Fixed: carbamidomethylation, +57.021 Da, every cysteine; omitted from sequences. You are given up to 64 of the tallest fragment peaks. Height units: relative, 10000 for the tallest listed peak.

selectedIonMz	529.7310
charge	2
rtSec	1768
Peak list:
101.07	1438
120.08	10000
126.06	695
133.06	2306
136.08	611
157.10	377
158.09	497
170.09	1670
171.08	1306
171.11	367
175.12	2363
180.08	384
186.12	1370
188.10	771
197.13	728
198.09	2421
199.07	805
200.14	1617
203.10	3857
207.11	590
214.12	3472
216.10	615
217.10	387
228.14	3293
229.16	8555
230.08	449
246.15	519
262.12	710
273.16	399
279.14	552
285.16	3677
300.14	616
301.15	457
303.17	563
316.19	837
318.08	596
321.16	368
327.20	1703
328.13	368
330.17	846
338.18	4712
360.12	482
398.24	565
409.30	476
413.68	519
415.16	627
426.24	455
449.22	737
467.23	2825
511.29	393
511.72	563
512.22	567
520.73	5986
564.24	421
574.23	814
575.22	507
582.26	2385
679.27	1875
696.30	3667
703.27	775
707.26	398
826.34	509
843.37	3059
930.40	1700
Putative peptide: QSFNDEYR
Conf.: 99%
Elemental formula: C45H63N13O17; Monoisotopic mass: 1057.4465 Da; Error: +0.9 ppm; Bond coverage: 7 of 7; Source protein: t-SNARE coiled-coil homology domain-containing protein (AXG93_1160s1150, A0A176VLB9); Residues: 282-289; Taxon: Marchantia polymorpha; Neutral mass: 1057.447 Da; Order not shown by the fragments: none
Fragment matches: imm. F at 120.08 | p-18^2+ at 520.73 | y(2) at 338.18 | y(5) at 696.30 | y(6) at 843.37 | y(3) at 467.23 | b(2)-18 at 198.09 | y(4) at 582.26 | y(1) at 175.12 | y(5)-17 at 679.27 | y(7) at 930.40 | a(1) at 101.07 | b(5)-18 at 574.23 | b(2)-17 at 199.07 | b(6)-18 at 703.27 | a(2) at 188.10 | y(3)-18 at 449.22 | int(FN) at 262.12 | b(2) at 216.10 | imm. Y at 136.08 | y(6)-17^2+ at 413.68 | y(6)-17 at 826.34 | y(1)-17 at 158.09 | int(ND) at 230.08 | y(4)-18 at 564.24 | y(2)-17 at 321.16

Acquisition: The sample derives from Marchantia polymorpha. Protease used: trypsin. The instrument in this experiment was Q Exactive; ions were fragmented by HCD.